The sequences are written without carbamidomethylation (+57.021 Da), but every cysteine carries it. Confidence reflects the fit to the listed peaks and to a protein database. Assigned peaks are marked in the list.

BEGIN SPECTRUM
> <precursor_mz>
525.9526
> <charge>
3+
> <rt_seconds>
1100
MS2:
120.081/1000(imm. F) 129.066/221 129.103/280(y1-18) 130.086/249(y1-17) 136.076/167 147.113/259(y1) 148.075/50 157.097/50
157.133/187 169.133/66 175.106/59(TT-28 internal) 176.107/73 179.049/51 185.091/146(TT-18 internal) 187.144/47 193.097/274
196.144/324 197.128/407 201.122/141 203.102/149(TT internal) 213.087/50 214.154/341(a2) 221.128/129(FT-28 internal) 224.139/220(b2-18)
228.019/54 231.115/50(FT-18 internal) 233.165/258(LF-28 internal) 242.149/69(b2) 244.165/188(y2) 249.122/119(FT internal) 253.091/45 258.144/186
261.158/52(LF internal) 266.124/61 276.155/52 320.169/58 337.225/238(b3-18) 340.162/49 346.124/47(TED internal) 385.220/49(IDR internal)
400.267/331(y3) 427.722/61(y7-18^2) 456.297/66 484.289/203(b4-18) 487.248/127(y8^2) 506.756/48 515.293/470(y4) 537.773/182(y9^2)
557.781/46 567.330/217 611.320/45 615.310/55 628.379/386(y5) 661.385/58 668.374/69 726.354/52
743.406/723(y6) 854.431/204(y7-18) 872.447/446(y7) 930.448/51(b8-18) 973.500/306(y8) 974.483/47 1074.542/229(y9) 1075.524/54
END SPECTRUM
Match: QILFTTEDIDRPK, 0.99
Molecular formula: C70H114N18O23
Calculated mass: 1574.8304 Da
Mass error: +3.5 ppm
Intensity explained: 69%
Cleavages seen: 10 of 12
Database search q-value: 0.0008
Neutral mass: 1574.836 Da

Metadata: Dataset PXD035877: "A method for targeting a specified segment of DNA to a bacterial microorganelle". The specimen is from Escherichia coli. Experimental condition: strain: JW0336 (Keio collection, lacI deletion); material: affinity-purified Pdu microcompartments; treatment: L-arabinose induction; dose: 0.4% L-arabinose; time: 1 h induction; medium: M9 minimal medium with 0.2% glucose; extract: SDS-PAGE gel band tryptic digest; method: nanoLC C18, solariX XR FT-ICR, HCD MS/MS. Proteolysis was carried out with trypsin. Acquired with HCD fragmentation.